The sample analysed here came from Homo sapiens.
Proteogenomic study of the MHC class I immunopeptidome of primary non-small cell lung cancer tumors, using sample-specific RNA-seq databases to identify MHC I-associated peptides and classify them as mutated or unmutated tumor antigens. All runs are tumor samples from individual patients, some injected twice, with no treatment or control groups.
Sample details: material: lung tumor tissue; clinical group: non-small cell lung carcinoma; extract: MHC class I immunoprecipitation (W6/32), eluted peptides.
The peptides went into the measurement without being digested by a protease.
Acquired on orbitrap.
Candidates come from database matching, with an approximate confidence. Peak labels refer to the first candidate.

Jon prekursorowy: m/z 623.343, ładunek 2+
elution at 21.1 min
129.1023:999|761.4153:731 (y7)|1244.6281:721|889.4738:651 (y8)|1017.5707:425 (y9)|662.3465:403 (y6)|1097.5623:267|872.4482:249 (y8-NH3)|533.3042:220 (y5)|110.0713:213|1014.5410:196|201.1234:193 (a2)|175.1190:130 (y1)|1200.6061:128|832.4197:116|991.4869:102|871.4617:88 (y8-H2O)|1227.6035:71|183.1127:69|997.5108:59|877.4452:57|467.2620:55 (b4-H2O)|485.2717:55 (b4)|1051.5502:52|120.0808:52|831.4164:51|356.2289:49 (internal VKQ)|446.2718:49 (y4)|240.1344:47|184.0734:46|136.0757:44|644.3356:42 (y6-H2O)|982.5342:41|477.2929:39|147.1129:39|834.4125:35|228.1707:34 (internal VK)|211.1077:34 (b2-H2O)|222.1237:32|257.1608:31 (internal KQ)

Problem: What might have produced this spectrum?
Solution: EVKQVESGTLR
Confidence in the match: 0.99
Other candidates: none

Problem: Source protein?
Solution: Nephrocystin-4 (NPHP4, O75161), residues 434 to 444.